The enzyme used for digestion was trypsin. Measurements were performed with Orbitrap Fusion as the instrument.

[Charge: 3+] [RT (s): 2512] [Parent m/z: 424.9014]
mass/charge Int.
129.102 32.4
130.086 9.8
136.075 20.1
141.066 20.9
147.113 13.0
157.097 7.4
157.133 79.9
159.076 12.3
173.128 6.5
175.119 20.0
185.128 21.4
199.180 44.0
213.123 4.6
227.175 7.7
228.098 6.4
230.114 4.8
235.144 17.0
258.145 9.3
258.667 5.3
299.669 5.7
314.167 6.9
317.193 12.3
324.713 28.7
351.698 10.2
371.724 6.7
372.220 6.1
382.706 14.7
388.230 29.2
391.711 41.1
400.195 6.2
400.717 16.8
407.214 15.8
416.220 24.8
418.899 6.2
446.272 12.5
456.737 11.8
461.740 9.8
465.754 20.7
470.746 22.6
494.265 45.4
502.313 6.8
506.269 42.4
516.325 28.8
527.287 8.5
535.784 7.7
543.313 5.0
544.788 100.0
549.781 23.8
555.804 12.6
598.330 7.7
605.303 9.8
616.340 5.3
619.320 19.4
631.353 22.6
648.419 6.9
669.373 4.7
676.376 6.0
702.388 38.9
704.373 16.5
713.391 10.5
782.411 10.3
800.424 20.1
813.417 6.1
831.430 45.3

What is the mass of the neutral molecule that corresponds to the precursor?
Neutral mass = 3 × (m/z − 1.00728) = 1271.682 Da.

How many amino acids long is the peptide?
The peptide has 13 residues.

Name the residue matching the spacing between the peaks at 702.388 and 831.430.
The observed gap, 129.042, agrees with the residue mass of glutamate (E), 129.043.

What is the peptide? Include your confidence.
{"ALTGVEADKAAAR": "99%"}

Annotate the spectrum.
ion	m/z
internal-GV-CO	129.102
internal-TG-H2O	141.066
internal-GV	157.097
a2+	157.133
internal-TG	159.076
y1+	175.119
b2+	185.128
internal-TGV	258.145
y5++	258.667
y3+	317.193
y7++	351.698
y4+	388.230
y8-H2O++	407.214
y8++	416.220
precursor-H2O+++	418.899
y9++	465.754
y10++	494.265
y5+	516.325
y11-H2O++	535.784
y11++	544.788
y6+	631.353
y7+	702.388
y8-H2O+	813.417
y8+	831.430

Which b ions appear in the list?
b2.

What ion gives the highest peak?
The peak at m/z 544.788 is assigned to y11++, which represents the last 11 residues (TGVEADKAAAR), charge 2+.